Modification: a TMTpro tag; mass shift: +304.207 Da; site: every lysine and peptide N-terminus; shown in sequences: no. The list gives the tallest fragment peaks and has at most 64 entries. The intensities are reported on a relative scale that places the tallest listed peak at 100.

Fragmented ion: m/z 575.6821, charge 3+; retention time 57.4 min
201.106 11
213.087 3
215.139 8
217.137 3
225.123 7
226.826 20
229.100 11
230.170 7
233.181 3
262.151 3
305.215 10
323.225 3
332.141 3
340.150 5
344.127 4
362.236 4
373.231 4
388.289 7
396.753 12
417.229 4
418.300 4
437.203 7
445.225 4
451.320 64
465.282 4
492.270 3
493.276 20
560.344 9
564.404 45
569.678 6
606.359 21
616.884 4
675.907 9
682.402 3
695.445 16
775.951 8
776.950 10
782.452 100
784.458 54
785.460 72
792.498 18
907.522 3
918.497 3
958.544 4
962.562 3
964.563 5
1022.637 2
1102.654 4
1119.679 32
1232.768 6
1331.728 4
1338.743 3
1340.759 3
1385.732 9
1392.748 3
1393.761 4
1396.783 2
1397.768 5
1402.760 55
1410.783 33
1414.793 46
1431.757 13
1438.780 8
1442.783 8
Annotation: 262.151 y2; 305.215 intact tag; 362.236 b1; 465.282 a2; 493.276 b2; 560.344 y7(2+); 569.678 precursor-18(3+); 606.359 b3; 616.884 y8(2+); 675.907 b7(2+); 682.402 y9(2+); 918.497 b6; 1022.637 y6; 1102.654 y7-17; 1119.679 y7; 1232.768 y8
Call: GMLPTNKLSR - 99%
Chemical formula: C63[13C]14H135N17[15N]4O20S
Calculated mass: 1724.0264 Da
Matched intensity: 16%
From protein: Large ribosomal subunit protein uL13 (rplM, Q6MQH5)
Protein positions: 107-116
Protein's organism: Bdellovibrio bacteriovorus
Precursor neutral mass: 1724.024 Da

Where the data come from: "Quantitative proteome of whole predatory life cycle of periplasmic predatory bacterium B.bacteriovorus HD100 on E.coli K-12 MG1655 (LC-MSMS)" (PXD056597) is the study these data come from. Species: Bdellovibrio bacteriovorus HD100. Digest: trypsin. Acquisition was done on Orbitrap Fusion Lumos.